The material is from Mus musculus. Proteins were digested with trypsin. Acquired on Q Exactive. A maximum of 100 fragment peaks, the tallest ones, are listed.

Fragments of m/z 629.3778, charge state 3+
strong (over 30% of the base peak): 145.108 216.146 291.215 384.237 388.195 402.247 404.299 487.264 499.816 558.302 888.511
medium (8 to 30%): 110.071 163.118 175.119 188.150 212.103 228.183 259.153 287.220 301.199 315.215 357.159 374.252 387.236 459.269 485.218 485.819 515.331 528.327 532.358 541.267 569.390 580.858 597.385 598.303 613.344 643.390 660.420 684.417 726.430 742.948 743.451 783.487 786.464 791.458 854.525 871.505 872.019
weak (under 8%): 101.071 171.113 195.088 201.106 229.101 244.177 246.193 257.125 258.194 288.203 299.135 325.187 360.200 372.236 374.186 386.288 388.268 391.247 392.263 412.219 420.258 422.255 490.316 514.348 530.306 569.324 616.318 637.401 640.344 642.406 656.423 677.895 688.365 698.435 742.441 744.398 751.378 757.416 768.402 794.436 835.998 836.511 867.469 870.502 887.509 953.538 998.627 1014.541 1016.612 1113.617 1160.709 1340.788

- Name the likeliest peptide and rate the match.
  [+144.1021]-AVSPNLK[+144.1021]PMQQIK[+144.1021]
How sure: 99%
Competing matches: none

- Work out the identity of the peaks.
  101.071 -> immonium Q, 145.108 -> intact tag, 188.150 -> a1, 201.106 -> internal PM-CO, 212.103 -> internal PN, 216.146 -> b1, 229.101 -> internal PM, 257.125 -> internal QQ, 287.220 -> a2, 291.215 -> y1, 299.135 -> internal SPN, 315.215 -> b2, 325.187 -> internal PNL, 357.159 -> internal PMQ, 374.252 -> a3, 384.237 -> b3-H2O, 386.288 -> y2-H2O, 402.247 -> b3, 404.299 -> y2, 412.219 -> internal SPNL, 485.218 -> internal PMQQ, 499.816 -> b7 2+, 514.348 -> y3-H2O, 515.331 -> y3-NH3, 532.358 -> y3, 580.858 -> y7 2+, 597.385 -> internal PNLK[+144.1021], 598.303 -> internal PMQQI, 613.344 -> b5, 637.401 -> y8 2+, 642.406 -> y4-H2O, 643.390 -> y4-NH3, 660.420 -> y4, 677.895 -> b10 2+, 698.435 -> a6, 726.430 -> b6, 742.948 -> y10 2+, 743.451 -> y10 2+ iso1, 786.464 -> y11 2+, 791.458 -> y5, 835.998 -> y12 2+, 888.511 -> y6, 998.627 -> b7, 1160.709 -> y7